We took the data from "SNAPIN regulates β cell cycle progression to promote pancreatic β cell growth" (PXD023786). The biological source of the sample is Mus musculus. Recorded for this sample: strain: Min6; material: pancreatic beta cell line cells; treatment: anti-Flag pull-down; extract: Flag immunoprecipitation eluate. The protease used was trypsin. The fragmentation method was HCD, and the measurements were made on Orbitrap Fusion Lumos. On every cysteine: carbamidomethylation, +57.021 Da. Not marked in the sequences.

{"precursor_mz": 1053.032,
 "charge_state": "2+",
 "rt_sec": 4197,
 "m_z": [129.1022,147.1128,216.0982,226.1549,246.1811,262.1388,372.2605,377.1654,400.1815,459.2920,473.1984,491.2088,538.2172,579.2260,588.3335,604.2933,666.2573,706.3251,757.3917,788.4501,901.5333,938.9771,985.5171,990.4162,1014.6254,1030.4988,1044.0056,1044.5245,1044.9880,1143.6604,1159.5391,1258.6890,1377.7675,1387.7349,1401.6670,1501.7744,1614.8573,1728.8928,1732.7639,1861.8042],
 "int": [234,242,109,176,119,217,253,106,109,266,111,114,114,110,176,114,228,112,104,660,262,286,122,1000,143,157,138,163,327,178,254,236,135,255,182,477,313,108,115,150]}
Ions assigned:
147.1128 y1 +K
262.1388 y2 +D
377.1654 y3 +D
579.2260 y5 +SD
666.2573 y6 +S
400.1815 b4
129.1022 y1-H2O
1044.0056 precursor-NH3(2+)
Peptide: IDGNLVIRPYTPVSSDDDK as its M+1 isotope, long shot, 35%; alternatively another sequence or form, likely, 65%
Precursor neutral mass: 2104.049 Da (M+1 peak)